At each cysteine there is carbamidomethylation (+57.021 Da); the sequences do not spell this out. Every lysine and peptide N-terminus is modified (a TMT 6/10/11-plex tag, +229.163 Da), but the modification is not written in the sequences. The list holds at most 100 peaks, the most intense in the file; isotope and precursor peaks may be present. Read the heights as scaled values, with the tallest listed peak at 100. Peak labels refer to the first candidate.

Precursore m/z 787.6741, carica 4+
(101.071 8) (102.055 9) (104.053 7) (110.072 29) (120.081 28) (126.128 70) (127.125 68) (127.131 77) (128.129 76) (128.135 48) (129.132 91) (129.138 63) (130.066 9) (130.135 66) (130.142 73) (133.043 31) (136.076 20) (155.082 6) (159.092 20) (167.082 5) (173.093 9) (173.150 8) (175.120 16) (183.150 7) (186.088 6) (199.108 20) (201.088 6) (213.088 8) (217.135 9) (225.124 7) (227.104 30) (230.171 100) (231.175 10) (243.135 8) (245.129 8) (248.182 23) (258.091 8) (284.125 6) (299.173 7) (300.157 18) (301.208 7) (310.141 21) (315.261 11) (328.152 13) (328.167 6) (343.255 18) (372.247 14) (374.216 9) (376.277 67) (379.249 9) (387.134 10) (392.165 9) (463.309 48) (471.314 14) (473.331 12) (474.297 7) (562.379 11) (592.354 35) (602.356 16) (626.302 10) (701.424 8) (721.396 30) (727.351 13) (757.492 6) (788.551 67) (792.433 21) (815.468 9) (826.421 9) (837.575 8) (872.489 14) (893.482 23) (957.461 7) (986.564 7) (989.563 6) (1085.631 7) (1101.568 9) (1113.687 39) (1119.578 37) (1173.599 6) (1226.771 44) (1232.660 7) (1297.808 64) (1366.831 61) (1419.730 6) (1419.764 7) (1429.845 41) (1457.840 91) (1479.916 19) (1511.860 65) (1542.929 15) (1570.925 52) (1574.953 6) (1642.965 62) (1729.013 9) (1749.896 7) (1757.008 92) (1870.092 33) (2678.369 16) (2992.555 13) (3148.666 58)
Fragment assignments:
mz,ion
376.277,y_1 +K
463.309,y_2 +S
592.354,y_3 +E
721.396,y_4 +E
792.433,y_5 +A
893.482,y_6 +T
1119.578,y_8 +PE
343.255,b_1 +L
837.575,b_3 +HK
1113.687,b_5 +FE
1226.771,b_6 +L
1297.808,b_7 +A
1457.840,b_8 +C
1570.925,b_9 +L
1101.568,y_8-H2O
315.261,a_1
1429.845,a_8
1542.929,a_9
299.173,int LAN
310.141,int PET-H2O
328.152,int PET
387.134,int CPE
102.055,imm E
110.072,imm H
120.081,imm F
133.043,imm C(cam)
230.171,cleaved tag
126.128,tag reporter
127.125,tag reporter
127.131,tag reporter
128.129,tag reporter
128.135,tag reporter
129.132,tag reporter
129.138,tag reporter
130.135,tag reporter
130.142,tag reporter
231.175,cleaved tag iso1
Proposed sequence: LHKFELACLANLCPETAEESK (confidence 0.99)
PTMs: only the fixed ones
Molecular formula: C130[13C]12H230N31[15N]3O41S2
Precursor mass error: -1.3 ppm
Share of listed intensity explained: 60%
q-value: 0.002
Protein: DNA-directed RNA polymerase II subunit RPB4 (POLR2D, O15514)
Location: 92-112
Organism: Homo sapiens
Measured neutral mass: 3146.667 Da

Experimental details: Organism of origin: Homo sapiens. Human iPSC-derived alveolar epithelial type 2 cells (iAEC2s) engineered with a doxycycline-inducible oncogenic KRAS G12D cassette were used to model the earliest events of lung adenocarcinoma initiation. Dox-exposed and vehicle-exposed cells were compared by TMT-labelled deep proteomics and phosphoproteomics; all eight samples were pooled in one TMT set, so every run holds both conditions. Experimental condition: strain: iPSC line with NKX2-1 GFP and SFTPC tdTomato reporters; material: iPSC-derived alveolar epithelial type 2 cells; genotype: doxycycline-inducible KRAS G12D in AAVS1; extract: whole proteome; tmt mix: doxycycline vs vehicle. Protease used: trypsin. Spectra were acquired on Q Exactive HF-X. These are deconvoluted peaks, so an ion of higher charge, the precursor included, can appear at its 1+ m/z.